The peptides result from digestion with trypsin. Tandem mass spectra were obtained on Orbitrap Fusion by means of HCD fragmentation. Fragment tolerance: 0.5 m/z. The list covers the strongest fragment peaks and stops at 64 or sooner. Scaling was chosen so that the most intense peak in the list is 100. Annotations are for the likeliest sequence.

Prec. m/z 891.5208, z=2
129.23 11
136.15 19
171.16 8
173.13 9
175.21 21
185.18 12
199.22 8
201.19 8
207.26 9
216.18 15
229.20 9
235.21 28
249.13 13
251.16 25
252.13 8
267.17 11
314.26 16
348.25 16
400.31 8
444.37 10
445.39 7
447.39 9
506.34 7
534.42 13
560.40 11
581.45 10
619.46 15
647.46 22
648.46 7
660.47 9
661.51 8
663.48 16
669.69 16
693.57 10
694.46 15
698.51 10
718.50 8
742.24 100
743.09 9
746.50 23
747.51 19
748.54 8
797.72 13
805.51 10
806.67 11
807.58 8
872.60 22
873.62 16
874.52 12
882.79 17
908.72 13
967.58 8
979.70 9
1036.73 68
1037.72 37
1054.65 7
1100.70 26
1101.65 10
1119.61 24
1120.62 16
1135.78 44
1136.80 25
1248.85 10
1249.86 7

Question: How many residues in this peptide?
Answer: 17 amino acid residues.

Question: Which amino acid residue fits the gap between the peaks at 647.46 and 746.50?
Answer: The interval measures 99.04 and matches valine (V), residue mass 99.07.

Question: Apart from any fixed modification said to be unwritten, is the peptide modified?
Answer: No modification to report.

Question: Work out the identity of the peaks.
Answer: y14^2 742.24, y10 1036.73, y11 1135.78, y10+i 1037.72, y11+i 1136.80, b7 746.50, b6 647.46, y1 175.21, precursor-18^2 882.79, y6 694.46, a6 619.46, y8 908.72, b5 534.42, y15^2 806.67, y5 581.45, y4 444.37, y12 1248.85, y13^2 693.57, y9 979.70, y7 807.58, b2 171.16, a7 718.50, a5 506.34, y12+i 1249.86, b6+i 648.46

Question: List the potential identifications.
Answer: GIEPHLVGATILHAVVR
Probability correct: 99%

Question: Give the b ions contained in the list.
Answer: b2, b5, b6 and b7.